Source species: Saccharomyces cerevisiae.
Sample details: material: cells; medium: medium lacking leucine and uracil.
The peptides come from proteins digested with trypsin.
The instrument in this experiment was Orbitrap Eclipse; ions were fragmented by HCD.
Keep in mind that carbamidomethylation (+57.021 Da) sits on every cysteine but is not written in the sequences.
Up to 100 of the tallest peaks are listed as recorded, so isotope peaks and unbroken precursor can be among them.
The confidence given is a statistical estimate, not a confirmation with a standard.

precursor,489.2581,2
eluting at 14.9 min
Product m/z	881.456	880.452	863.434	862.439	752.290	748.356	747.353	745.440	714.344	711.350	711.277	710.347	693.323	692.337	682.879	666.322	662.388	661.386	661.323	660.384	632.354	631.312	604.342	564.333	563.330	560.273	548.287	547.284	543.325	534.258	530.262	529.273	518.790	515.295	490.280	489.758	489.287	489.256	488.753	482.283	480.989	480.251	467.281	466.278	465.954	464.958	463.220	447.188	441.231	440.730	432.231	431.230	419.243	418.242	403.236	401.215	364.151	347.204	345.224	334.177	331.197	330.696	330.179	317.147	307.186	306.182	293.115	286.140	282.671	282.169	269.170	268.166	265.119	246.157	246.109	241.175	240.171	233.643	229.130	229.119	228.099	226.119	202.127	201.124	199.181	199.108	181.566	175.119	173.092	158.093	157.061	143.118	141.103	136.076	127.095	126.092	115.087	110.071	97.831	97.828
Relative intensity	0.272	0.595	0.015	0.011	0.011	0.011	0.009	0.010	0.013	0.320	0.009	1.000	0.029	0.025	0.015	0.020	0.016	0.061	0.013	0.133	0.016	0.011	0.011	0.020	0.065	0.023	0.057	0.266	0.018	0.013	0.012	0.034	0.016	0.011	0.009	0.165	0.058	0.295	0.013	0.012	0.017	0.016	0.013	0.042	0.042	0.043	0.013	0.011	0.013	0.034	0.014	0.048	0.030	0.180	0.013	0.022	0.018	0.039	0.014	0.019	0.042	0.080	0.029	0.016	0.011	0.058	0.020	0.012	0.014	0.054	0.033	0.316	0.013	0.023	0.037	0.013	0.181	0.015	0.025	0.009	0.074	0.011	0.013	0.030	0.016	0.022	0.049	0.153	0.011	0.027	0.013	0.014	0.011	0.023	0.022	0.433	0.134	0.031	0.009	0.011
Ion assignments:
175.12 → y1 +R
246.16 → y2 +A
347.20 → y3 +T
418.24 → y4 +A
547.28 → y5 +E
710.35 → y6 +Y
880.45 → y7 +K[Acetyl]
440.73 → y7(2+)
268.17 → b2 +PK[Acetyl]
431.23 → b3 +Y
560.27 → b4 +E
631.31 → b5 +A
158.09 → y1-NH3
229.13 → y2-NH3
330.18 → y3-NH3
401.22 → y4-NH3
529.27 → y5-H2O
530.26 → y5-NH3
692.34 → y6-H2O
693.32 → y6-NH3
862.44 → y7-H2O
863.43 → y7-NH3
714.34 → b6-H2O
240.17 → a2
403.24 → a3
480.25 → precursor-H2O(2+)
489.26 → precursor(2+)
173.09 → int. AT
265.12 → int. YE-CO
293.12 → int. YE
306.18 → int. K[Acetyl]Y-CO
334.18 → int. K[Acetyl]Y
364.15 → int. YEA
463.22 → int. K[Acetyl]YE
534.26 → int. K[Acetyl]YEA
126.09 → imm(K(ac)-NH3)
136.08 → imm(Y)
143.12 → imm(K(ac))
127.10 → imm(K(ac)-NH3)+i
241.18 → a2+i
269.17 → b2+i
307.19 → int. K[Acetyl]Y-CO+i
419.24 → y4+i
432.23 → b3+i
441.23 → y7(2+)+i
489.76 → precursor(2+)+i
548.29 → y5+i
711.35 → y6+i
881.46 → y7+i
Rank 1: PK[Acetyl]YEATAR (0.99)
Error: +3.9 ppm; Intensity explained: 78%; Cleavages seen: 7 of 7; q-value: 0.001; Protein match: Ubiquitin-conjugating enzyme E2 4 (UBC4, P15731); Species: Saccharomyces cerevisiae; Precursor neutral mass: 976.502 Da